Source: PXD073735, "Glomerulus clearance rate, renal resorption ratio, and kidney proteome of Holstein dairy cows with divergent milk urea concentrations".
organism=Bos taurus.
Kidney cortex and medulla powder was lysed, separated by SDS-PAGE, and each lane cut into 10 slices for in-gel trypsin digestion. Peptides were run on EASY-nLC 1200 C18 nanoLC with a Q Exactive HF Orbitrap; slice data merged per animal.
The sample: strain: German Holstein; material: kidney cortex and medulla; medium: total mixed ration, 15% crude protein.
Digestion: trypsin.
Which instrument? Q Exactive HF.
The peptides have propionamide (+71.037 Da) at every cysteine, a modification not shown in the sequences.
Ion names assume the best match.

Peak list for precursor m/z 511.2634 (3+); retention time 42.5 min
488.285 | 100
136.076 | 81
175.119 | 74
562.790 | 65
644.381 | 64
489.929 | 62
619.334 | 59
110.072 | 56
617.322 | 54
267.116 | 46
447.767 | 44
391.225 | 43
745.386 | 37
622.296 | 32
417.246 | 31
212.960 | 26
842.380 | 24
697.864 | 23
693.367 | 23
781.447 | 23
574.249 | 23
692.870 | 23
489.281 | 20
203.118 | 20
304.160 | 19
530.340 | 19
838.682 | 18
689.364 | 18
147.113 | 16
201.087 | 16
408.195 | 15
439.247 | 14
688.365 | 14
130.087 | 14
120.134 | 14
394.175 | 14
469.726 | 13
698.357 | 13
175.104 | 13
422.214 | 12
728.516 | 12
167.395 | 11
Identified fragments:
y1 175.119
y4 530.340
y5 644.381
y6 781.447
y6^2 391.225
y7^2 447.767
y9^2 562.790
y10^2 619.334
y11^2 692.870
b3 408.195
b5-CH4SO 574.249
a2 267.116
precursor-CH4SO^3 489.929
Imm-H 110.072
y11^2 isotope 693.367
Sequence: M(ox)FIDDLHNLNKR - 0.99
Molecular formula: C66H106N20O20S
Calculated monoisotopic mass: 1530.7613 Da
Precursor error: +4.6 ppm
Bonds covered: 8 of 11
Protein's organism: Bos taurus
Measured neutral mass: 1530.768 Da
Apparently also in the isolation window: VGGHAAEYGAEALER (3+, m/z 510.58): y2 304.160, y3 417.246, b5 422.214, y4 488.285, y5 617.322, b7 622.296, y6 688.365, y7 745.386, b9 842.380